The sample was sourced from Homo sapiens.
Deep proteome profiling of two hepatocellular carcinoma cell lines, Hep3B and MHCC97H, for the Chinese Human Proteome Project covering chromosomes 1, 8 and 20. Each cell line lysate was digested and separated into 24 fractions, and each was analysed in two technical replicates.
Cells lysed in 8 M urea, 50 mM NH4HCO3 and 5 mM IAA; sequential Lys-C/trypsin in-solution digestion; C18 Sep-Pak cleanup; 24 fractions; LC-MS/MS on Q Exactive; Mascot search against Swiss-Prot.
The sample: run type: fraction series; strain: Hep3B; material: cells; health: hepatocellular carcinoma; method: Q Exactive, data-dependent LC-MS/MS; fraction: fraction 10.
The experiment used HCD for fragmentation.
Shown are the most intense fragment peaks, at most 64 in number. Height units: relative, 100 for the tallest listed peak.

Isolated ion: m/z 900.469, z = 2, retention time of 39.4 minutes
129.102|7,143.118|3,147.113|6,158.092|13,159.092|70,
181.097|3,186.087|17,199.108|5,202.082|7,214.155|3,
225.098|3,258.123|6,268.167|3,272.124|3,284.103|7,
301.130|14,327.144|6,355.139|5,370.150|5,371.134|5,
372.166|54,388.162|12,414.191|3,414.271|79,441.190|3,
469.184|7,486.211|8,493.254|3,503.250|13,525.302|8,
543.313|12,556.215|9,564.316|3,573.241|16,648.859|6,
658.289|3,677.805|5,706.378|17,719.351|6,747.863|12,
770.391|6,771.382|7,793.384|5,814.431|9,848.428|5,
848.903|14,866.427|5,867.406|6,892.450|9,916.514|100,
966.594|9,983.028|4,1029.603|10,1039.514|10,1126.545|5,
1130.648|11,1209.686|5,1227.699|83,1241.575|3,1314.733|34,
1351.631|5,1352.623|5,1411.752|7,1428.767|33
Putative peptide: NAWNSPTLPIYEPGLK
Probability: 99%
Mods: none | Chemical formula: C84H126N20O24 | Calculated mass: 1798.9254 Da | Intensity explained: 80% | Observed mass: 1798.923 Da | Order taken from the database: N1-A2, P9-I10, P13-L15
What each peak is:
ion	m/z
y8	916.514
y11	1227.699
y4	414.271
immonium W	159.092
b3	372.166
y12	1314.733
y13	1428.767
b2	186.087
y6	706.378
b5	573.241
WN internal	301.130
PIYE internal	503.250
a2	158.092
WNS internal	388.162
y5	543.313
y10	1130.648
y9	1029.603
b5-NH3	556.215
y5-H2O	525.302
b4	486.211
NS internal	202.082
y13-NH3	1411.752
y1-H2O	129.102
b4-NH3	469.184
y1	147.113
y12-H2O++	648.859
b8-NH3	867.406
AW internal	258.123
b3-NH3	355.139
WNS-H2O internal	370.150
PT internal	199.108
y11-H2O	1209.686
PT-H2O internal	181.097
PGL internal	268.167